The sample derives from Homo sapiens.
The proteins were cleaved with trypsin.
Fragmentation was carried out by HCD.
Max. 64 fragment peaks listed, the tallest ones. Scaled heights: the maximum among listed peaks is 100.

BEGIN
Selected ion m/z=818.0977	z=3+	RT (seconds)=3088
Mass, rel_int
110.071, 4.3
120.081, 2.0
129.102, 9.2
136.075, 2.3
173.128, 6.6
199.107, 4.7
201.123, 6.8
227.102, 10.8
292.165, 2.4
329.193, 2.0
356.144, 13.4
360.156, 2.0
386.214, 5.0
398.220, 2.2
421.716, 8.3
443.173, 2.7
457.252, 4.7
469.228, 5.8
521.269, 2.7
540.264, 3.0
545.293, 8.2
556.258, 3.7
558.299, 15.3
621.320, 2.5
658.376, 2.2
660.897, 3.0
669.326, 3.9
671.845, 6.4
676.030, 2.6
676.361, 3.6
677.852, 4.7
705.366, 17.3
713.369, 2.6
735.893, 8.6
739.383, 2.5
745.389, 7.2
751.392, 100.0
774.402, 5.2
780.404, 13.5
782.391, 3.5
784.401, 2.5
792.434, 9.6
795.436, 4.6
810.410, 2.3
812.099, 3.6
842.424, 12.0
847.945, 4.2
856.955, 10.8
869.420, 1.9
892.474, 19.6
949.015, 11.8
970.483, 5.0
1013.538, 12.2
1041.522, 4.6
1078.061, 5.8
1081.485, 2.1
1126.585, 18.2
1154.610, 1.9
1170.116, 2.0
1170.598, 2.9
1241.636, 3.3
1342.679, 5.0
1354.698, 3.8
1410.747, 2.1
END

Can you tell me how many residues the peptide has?
Peptide length = 23 residues.

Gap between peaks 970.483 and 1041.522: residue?
The difference is 71.039, which corresponds to alanine (A), residue mass 71.037.

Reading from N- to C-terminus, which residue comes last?
R, arginine.

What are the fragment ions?
329.193 = y3, 386.214 = y4, 457.252 = y5, 558.299 = y6, 705.366 = y7, 842.424 = y8, 421.716 = y8^2, 970.483 = y9, 1041.522 = y10, 521.269 = y10^2, 1154.610 = y11, 1241.636 = y12, 621.320 = y12^2, 1342.679 = y13, 671.845 = y13^2, 735.893 = y14^2, 792.434 = y15^2, 856.955 = y16^2, 892.474 = y17^2, 949.015 = y18^2, 1013.538 = y19^2, 1078.061 = y20^2, 1126.585 = y21^2, 751.392 = y21^3, 780.404 = y22^3, 201.123 = b2, 556.258 = b5, 869.420 = b8, 847.945 = y16-H2O^2, 173.128 = a2, 812.099 = p-H2O^3, 199.107 = internal PE-CO, 227.102 = internal PE, 356.144 = internal PEE, 443.173 = internal SPEE, 469.228 = internal PEEL, 540.264 = internal PEELA, 110.071 = H immonium, 120.081 = F immonium

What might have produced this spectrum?
1) LSPEELAELKTSLAQHFTAGPGR [0.99]